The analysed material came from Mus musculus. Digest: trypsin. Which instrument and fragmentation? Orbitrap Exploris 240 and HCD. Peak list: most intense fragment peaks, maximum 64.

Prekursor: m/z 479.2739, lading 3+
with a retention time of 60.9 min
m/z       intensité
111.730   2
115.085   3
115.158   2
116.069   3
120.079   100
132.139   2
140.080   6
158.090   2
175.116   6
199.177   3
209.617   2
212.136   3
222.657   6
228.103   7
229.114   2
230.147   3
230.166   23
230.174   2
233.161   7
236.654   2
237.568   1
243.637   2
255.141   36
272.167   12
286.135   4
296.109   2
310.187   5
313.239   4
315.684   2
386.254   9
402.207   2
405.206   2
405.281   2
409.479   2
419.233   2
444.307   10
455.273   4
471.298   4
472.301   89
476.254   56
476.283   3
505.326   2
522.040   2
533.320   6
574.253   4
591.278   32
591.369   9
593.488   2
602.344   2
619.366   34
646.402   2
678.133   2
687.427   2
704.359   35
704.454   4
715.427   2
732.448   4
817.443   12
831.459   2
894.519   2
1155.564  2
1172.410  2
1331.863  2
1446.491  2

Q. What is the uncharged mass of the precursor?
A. Computed: 1434.800 Da. Method: (m/z − 1.00728) × 3.

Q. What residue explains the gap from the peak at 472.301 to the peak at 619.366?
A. For a gap of 147.065, the match is phenylalanine (F), with residue mass 147.068.

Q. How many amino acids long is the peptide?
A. 10 residues long.

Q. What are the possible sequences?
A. NK[+229.1629]FLIDGFPR
Probability: 99%

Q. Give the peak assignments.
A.
  120.079 immonium F
  158.090 y(1)-NH3
  175.116 y(1)
  229.114 internal-ID
  230.166 cleaved tag
  236.654 b(2)(2+)
  255.141 y(2)-NH3
  272.167 y(2)
  286.135 internal-IDG
  310.187 b(3)(2+)
  402.207 y(3)-NH3
  419.233 y(3)
  444.307 a(2)
  455.273 b(2)-NH3
  472.301 b(2)
  476.254 y(4)
  505.326 internal-K[+229.1629]F
  574.253 y(5)-NH3
  591.278 y(5)
  591.369 a(3)
  602.344 b(3)-NH3
  619.366 b(3)
  704.359 y(6)
  704.454 a(4)
  715.427 b(4)-NH3
  732.448 b(4)
  817.443 y(7)

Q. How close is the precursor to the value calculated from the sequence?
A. theoretical_mz=479.2802; error=-13.0 ppm.

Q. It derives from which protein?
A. UMP-CMP kinase (Cmpk1, Q9DBP5), residues 87 to 96.